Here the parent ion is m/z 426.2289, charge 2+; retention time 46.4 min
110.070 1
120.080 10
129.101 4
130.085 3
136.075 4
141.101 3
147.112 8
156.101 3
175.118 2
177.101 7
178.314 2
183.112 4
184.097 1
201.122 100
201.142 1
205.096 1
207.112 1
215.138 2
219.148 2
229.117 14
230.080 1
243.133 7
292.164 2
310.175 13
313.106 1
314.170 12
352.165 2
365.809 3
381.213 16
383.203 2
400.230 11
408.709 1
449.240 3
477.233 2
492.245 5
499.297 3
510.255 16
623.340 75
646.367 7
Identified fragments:
y1 +K: 147.112
y2 +Y: 310.175
y3 +A: 381.213
y4 +E: 510.255
y5 +L: 623.340
b2 +DI: 229.117
y1-H2O: 129.101
y1-NH3: 130.085
y2-H2O: 292.164
y4-H2O: 492.245
a2: 201.122
int LE-CO: 215.138
int LE: 243.133
int LEA: 314.170
int LEAY: 477.233
Imm-Y: 136.075
Hits: {"DILEAYK": "99%"}
Modifications: none; Elemental formula: C39H62N8O13; Calculated mass: 850.4436 Da; Precursor mass error: -0.5 ppm; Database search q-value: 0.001; Neutral mass: 850.443 Da

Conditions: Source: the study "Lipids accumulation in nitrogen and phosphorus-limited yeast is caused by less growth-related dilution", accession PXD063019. Species listed for the study: Yarrowia lipolytica and Rhodotorula toruloides. Sample conditions: strain: IFO0880; material: cells; method: label-free data-dependent acquisition, Orbitrap Fusion Lumos. The digestion used trypsin. Fragmentation by HCD.